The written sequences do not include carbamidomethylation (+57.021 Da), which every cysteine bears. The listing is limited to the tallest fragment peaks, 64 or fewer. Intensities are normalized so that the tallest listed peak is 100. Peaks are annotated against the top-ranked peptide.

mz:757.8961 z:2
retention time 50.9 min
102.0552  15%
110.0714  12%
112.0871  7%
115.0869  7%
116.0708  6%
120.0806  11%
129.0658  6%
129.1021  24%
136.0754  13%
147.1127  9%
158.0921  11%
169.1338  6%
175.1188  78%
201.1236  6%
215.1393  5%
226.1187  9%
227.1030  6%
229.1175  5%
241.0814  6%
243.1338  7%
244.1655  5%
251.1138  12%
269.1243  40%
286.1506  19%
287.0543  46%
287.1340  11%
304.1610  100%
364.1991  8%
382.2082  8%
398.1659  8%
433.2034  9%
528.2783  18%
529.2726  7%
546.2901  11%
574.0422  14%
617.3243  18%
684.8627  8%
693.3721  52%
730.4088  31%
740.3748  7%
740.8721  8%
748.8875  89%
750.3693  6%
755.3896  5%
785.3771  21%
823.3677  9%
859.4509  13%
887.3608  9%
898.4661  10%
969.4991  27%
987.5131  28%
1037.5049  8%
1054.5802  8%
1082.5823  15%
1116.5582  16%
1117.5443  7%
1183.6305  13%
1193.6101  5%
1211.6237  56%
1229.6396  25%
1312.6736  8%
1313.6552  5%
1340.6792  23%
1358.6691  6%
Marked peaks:
m/z 175.1188: y1
m/z 304.1610: y2
m/z 433.2034: y3
m/z 546.2901: y4
m/z 617.3243: y5
m/z 730.4088: y6
m/z 859.4509: y7
m/z 987.5131: y8
m/z 1116.5582: y9
m/z 1229.6396: y10
m/z 693.3721: y11(2+)
m/z 286.1506: b2
m/z 528.2783: b4
m/z 785.3771: b6
m/z 898.4661: b7
m/z 969.4991: b8
m/z 1082.5823: b9
m/z 1211.6237: b10
m/z 1340.6792: b11
m/z 158.0921: y1-NH3
m/z 287.1340: y2-NH3
m/z 684.8627: y11-NH3(2+)
m/z 269.1243: b2-NH3
m/z 382.2082: b3-NH3
m/z 1193.6101: b10-H2O
m/z 102.0552: a1
m/z 1183.6305: a10
m/z 1312.6736: a11
m/z 748.8875: prec-H2O(2+)
m/z 215.1393: int LE-CO
m/z 243.1338: int LE
m/z 112.0871: immonium R-NH3
Leading candidate: ERLEQELALEER (99%)
PTMs: none; Chemical formula: C63H107N19O24; Calculated mass: 1513.7736 Da; Precursor mass error: +2.6 ppm; Intensity explained: 72%; Bond coverage: 11 of 11; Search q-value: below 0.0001; Source protein: SWI/SNF-related matrix-associated actin-dependent regulator of chromatin subfamily E member 1-related (HMG20B, Q9P0W2); Location: 232-243; Protein's organism: Homo sapiens; Stretches of unproven order: none

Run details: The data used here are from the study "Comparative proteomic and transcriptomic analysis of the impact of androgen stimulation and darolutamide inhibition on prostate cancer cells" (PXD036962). Taxon: Homo sapiens. Experimental condition: strain: VCaP; material: prostate cancer cell line. Digestion enzyme: trypsin. The instrument was Q Exactive Plus, and the fragmentation method was HCD.